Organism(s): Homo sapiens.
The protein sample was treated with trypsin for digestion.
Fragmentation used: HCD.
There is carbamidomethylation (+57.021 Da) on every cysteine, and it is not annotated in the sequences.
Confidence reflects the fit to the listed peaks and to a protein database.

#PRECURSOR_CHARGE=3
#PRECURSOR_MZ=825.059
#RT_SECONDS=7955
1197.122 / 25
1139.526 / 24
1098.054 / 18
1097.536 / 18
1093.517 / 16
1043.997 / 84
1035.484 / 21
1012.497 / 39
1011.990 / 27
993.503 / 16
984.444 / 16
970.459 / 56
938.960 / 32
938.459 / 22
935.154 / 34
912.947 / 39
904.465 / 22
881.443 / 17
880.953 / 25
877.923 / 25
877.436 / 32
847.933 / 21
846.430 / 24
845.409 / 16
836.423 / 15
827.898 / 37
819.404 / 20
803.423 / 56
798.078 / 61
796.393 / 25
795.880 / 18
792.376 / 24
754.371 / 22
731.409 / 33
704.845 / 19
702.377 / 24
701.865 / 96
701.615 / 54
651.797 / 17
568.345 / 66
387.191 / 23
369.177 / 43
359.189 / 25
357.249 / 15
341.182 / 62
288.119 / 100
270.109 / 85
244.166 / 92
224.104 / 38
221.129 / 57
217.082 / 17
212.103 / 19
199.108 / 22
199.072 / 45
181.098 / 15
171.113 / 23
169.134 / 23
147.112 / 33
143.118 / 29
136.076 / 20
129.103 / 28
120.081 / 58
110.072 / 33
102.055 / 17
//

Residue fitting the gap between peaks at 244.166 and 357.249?
Difference 113.083, in line with leucine or isoleucine (L/I) (residue mass 113.084).

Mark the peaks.
a1 at 102.06, immonium H at 110.07, immonium F at 120.08, y1-H2O at 129.10, immonium Y at 136.08, internal-AV-CO at 143.12, y1 at 147.11, internal-AV at 171.11, b2-H2O at 199.07, internal-PN at 212.10, b2 at 217.08, y2 at 244.17, b3-H2O at 270.11, b3 at 288.12, y3 at 357.25, b4-H2O at 369.18, b4 at 387.19, y5 at 568.35, y12 2+ at 704.85, y6 at 731.41, y13 2+ at 754.37, y14 2+ at 827.90, y15 2+ at 877.44, y16-CH4SO 2+ at 880.95, y16 2+ at 912.95, y17-CH4SO 2+ at 938.46, y17-CH4SO 2+ isotope at 938.96, y17 2+ at 970.46, y18-CH4SO 2+ at 1011.99, y18-CH4SO 2+ isotope at 1012.50, y18-NH3 2+ at 1035.48, y18 2+ at 1044.00, y19 2+ at 1093.52

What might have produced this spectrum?
ESAVFDAVM(+15.99)VCSGHHVYPNLPK
ID confidence: 0.99
Lower-ranked matches: none in contention

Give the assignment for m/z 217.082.
What appears at m/z 217.082 is b2, namely the first 2 residues (ES), charge 1+.